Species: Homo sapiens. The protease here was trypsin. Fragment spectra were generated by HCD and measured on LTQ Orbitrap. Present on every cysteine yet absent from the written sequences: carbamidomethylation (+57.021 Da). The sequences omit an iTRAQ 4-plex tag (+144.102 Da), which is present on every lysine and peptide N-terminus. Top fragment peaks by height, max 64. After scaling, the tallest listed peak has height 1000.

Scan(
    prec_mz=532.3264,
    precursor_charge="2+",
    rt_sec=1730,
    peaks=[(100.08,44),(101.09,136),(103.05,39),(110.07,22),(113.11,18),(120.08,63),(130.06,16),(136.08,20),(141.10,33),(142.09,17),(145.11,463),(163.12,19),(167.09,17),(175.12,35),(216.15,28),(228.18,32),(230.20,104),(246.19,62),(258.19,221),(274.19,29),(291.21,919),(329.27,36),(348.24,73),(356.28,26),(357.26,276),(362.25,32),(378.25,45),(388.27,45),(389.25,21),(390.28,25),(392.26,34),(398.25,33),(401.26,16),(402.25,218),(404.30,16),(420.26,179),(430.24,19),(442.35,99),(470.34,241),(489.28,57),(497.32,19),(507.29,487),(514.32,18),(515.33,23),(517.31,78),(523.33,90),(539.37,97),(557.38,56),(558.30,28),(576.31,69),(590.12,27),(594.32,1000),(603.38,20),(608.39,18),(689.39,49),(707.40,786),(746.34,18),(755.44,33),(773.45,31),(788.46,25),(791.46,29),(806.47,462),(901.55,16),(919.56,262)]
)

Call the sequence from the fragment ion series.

At charge 2+, a precursor m/z of 532.3264 gives a neutral mass of 1062.638 Da.

Take water plus a proton (19.018) as the start and read the y series from the C-terminus:
y1 291.21: +272.19 = K(+144.10)
y2 420.26: +129.05 = E
y3 507.29: +87.03 = S
y4 594.32: +87.03 = S
y5 707.40: +113.08 = L/I
y6 806.47: +99.07 = V
From the last y ion up to MH+: 257.18 = L/I with the terminal +144.10

b ladder as read from the N-terminus, with a proton (1.007) as the base:
b1 258.19: +257.18 = L/I with the terminal +144.10
b2 357.26: +99.07 = V
b3 470.34: +113.08 = L/I
b4 557.38: +87.04 = S
b6 773.45: +216.07 = maybe D + T, or E + S; order not shown
Going from the last b ion to the whole peptide (MH+ minus water): 272.18 = K(+144.10)

The matching peptide is LVLSSEK; 1062.653 Da is its calculated mass. The ladders do not distinguish L from I.

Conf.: very likely, 90%
Fragment annotation: tag ion = 145.11 | a1 = 230.20 | b1 = 258.19 | y1-NH3 = 274.19 | y1 = 291.21 | a2 = 329.27 | b2 = 357.26 | y2-H2O = 402.25 | y2 = 420.26 | a3 = 442.35 | b3 = 470.34 | y3-H2O = 489.28 | y3 = 507.29 | precursor-H2O++ = 523.33 | b4-H2O = 539.37 | b4 = 557.38 | y4-H2O = 576.31 | y4 = 594.32 | y5-H2O = 689.39 | y5 = 707.40 | b6-H2O = 755.44 | b6 = 773.45 | y6-H2O = 788.46 | y6 = 806.47